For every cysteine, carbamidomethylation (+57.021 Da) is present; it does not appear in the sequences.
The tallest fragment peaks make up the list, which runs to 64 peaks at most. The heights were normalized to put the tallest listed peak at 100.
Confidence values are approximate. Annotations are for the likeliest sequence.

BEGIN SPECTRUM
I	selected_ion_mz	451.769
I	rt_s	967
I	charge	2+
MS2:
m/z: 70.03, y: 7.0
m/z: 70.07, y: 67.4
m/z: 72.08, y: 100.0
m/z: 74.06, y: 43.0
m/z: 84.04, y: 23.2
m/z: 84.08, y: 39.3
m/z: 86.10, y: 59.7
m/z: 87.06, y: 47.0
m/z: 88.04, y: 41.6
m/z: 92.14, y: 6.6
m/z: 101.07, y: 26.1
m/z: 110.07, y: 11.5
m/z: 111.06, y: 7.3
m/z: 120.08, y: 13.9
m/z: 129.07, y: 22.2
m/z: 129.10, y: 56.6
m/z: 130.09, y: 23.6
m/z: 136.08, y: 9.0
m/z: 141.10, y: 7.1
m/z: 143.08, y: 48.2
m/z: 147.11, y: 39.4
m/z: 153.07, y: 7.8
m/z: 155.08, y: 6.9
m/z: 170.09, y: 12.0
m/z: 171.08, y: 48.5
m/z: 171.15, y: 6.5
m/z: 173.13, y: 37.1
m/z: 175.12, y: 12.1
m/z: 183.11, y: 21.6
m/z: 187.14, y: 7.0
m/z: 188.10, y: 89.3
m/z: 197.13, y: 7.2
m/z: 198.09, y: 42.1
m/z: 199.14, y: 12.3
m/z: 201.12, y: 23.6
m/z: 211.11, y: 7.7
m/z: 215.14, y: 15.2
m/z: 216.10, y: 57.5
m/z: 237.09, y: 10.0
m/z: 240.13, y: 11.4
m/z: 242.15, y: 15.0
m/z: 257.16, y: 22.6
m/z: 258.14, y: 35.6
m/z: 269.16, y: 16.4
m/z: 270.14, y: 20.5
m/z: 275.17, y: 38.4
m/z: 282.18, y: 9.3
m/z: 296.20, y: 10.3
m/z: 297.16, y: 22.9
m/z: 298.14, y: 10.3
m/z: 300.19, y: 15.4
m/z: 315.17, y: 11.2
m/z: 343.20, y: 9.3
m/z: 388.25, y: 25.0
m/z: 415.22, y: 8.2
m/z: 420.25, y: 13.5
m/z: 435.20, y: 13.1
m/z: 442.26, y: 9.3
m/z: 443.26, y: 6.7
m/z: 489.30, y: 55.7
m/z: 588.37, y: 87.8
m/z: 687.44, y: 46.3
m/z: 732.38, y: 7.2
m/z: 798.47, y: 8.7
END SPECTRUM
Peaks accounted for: 147.11 -> y1+, 275.17 -> y2+, 388.25 -> y3+, 489.30 -> y4+, 588.37 -> y5+, 687.44 -> y6+, 216.10 -> b2+, 315.17 -> b3+, 129.10 -> y1-H2O+, 130.09 -> y1-NH3+, 257.16 -> y2-H2O+, 258.14 -> y2-NH3+, 198.09 -> b2-H2O+, 297.16 -> b3-H2O+, 298.14 -> b3-NH3+, 87.06 -> a1+, 188.10 -> a2+, 443.26 -> parent-NH3++, 171.15 -> internal VV-CO, 173.13 -> internal TV-CO, 183.11 -> internal TV-H2O, 187.14 -> internal TL-CO, 197.13 -> internal TL-H2O, 199.14 -> internal VV, 201.12 -> internal TV, 215.14 -> internal TL, 242.15 -> internal LQ, 282.18 -> internal TVV-H2O, 300.19 -> internal TVV, 343.20 -> internal TLQ, 442.26 -> internal VTLQ, 72.08 -> imm(V), 74.06 -> imm(T), 84.04 -> imm(Q-NH3), 84.08 -> imm(K-NH3), 86.10 -> imm(L/I), 101.07 -> imm(Q)
ID: NTVVTLQK, 0.99
Modified residues: none | Chemical formula: C39H71N11O13 | Bonds covered: 6 of 7 | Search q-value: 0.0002 | Source protein: 3-methyl-2-oxobutanoate hydroxymethyltransferase (panB, C7GCJ1) | Protein positions: 5-12 | Measured neutral mass: 901.523 Da

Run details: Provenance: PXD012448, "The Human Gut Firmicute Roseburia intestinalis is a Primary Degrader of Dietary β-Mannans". Origin (species): Roseburia intestinalis L1-82. Experimental condition: strain: L1-82; genome: PRJNA30005; medium: YCFA with 0.5% glucose; time: mid-exponential phase. The protease used was trypsin. Instrument: Q Exactive, HCD.